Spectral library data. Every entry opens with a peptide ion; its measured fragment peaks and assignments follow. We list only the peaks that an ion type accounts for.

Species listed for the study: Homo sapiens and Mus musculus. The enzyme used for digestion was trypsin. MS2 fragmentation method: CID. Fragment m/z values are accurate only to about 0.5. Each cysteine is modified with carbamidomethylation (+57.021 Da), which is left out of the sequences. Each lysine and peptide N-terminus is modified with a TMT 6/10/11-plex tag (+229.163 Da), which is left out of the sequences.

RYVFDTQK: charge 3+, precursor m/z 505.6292
376.19	14	y1
377.19	2	y1 isotope
398.23	4	b4 2+
455.83	100	b5 2+
487.34	16	y2-NH3
488.42	2	y2-NH3 isotope
499.74	24	prec-H2O 3+
570.19	3	b7 2+
605.31	38	y3
631.40	6	b3-NH3
720.40	2	y4
Confidence in the match: high

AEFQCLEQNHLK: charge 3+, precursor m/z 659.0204
313.64	8	y3 2+
376.06	55	y1
377.10	16	y1 isotope
430.12	7	b2
433.16	7	b5 2+
489.25	45	y2
490.11	16	y2 isotope
545.28	8	b7-H2O 2+
577.36	6	b3
626.47	39	y3
627.50	11	y3 isotope
635.85	8	y8 2+
653.33	100	prec-H2O 3+
705.32	12	b4
740.31	17	y4
744.05	54	b10 2+
773.74	8	y10 2+
800.42	27	b11 2+
865.16	11	b5
978.35	17	b6
1090.47	6	b7-NH3
1107.40	21	b7
1108.47	10	b7 isotope
Confidence in the match: high

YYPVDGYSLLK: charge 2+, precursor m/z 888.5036
365.34	11	a1
376.07	12	y1
393.16	28	b1
489.20	11	y2
490.16	3	y2 isotope
528.12	13	a2
556.45	54	b2
602.46	7	y3
653.13	3	b3
689.43	14	y4
690.60	4	y4 isotope
724.38	2	a4
752.26	10	b4
753.18	6	b4 isotope
852.43	5	y5
867.36	99	b5
879.71	15	prec-H2O 2+
906.46	3	b6-H2O
909.51	100	y6
910.51	25	y6 isotope
924.40	3	b6
1024.60	14	y7
1025.51	5	y7 isotope
1059.43	2	a7
1087.38	4	b7
1088.31	3	b7 isotope
1123.54	6	y8
1174.56	4	b8
1220.57	70	y9
1221.51	37	y9 isotope
1269.53	4	b9-H2O
1400.41	11	b10
Confidence in the match: high

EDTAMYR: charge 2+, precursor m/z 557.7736
175.00	8	y1
321.12	14	y5 2+
359.06	9	b1
469.18	6	y3
474.06	94	b2
475.16	20	b2 isotope
548.85	73	prec-H2O 2+
575.11	4	b3
641.13	100	y5
642.22	24	y5 isotope
646.16	27	b4
756.18	10	y6
757.30	6	y6 isotope
777.20	57	b5
778.17	22	b5 isotope
940.15	10	b6
Confidence in the match: fairly high